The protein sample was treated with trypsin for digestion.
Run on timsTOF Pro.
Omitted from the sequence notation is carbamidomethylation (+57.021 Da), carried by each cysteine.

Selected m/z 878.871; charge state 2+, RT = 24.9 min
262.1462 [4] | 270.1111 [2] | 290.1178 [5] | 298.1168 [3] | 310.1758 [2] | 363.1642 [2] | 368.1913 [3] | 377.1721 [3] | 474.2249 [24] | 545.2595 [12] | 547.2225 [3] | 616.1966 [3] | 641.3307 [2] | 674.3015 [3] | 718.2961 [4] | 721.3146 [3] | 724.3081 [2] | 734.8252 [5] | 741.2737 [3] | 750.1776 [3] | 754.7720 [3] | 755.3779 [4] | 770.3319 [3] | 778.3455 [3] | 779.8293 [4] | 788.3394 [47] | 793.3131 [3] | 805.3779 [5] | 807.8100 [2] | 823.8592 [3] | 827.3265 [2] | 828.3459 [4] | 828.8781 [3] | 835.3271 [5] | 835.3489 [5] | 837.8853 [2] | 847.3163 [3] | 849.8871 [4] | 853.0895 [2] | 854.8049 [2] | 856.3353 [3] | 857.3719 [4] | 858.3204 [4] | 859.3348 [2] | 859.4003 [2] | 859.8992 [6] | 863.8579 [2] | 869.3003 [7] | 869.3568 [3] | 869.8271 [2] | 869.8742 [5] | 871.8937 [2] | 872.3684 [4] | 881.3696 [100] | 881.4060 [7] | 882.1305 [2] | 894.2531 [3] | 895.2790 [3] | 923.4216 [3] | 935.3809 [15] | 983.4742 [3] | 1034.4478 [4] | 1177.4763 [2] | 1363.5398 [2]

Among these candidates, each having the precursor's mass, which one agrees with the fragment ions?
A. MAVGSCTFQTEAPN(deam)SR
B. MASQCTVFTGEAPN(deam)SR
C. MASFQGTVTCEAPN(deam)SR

The answer is C. Counting the matched b and y ions gives 5 for A, 6 for B and 9 for C.

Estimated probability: 0.98
Fragment annotation: y(4) = 474.2249 | y(8) = 935.3809 | y(5) = 545.2595 | precursor-H2O 2+ = 869.8742 | b(3) = 290.1178 | y(2) = 262.1462 | y(9) = 1034.4478 | b(5)-H2O = 547.2225 | y(3) = 377.1721 | y(6) = 674.3015 | b(9) = 923.4216 | int(SFQ) = 363.1642 | b(13)-NH3 = 1363.5398